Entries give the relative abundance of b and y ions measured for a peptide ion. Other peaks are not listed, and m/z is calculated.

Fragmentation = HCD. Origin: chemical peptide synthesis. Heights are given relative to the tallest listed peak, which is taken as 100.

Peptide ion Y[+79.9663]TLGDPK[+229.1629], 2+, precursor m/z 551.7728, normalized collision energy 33
345.085	17	b2
376.276	11	y1
379.734	3	y5^2
458.169	2	b3
473.328	100	y2
515.190	2	b4
588.355	7	y3
630.217	2	b5
645.377	28	y4
758.461	7	y5

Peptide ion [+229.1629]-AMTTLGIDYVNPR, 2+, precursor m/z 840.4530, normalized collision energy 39
175.119	14	y1
272.172	38	y2
301.207	53	b1
386.215	8	y3
432.248	31	b2
485.283	6	y4
533.295	23	b3
634.343	32	b4
648.346	100	y5
747.427	20	b5
763.373	7	y6
804.449	34	b6
876.457	4	y7
917.533	9	b7
933.479	18	y8
1032.560	45	b8
1046.563	9	y9
1147.611	10	y10
1195.623	11	b9
1248.658	13	y11
1294.691	4	b10
1379.699	13	y12
1408.734	3	b11
1505.787	3	b12

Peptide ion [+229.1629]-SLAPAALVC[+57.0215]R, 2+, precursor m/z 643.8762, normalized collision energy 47
175.119	57	y1
317.202	100	b1
335.150	16	y2
430.286	62	b2
434.218	8	y3
501.323	96	b3
547.302	5	y4
598.376	7	b4
618.339	5	y5
669.413	45	b5
689.376	4	y6
740.450	30	b6
786.429	14	y7
853.534	4	b7
857.466	5	y8
970.550	2	y9

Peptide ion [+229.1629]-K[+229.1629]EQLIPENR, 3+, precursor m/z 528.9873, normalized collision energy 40
175.119	54	y1
258.132	3	y4^2
289.162	76	y2
294.218	9	b1^2
358.739	36	b2^2
418.204	3	y3
422.768	100	b3^2
479.310	99	b4^2
515.257	61	y4
535.852	57	b5^2
584.379	3	b6^2
587.428	3	b1
628.341	14	y5
648.900	13	b7^2
741.425	12	y6
844.529	10	b3
869.484	10	y7
957.613	10	b4
998.527	12	y8
1070.697	5	b5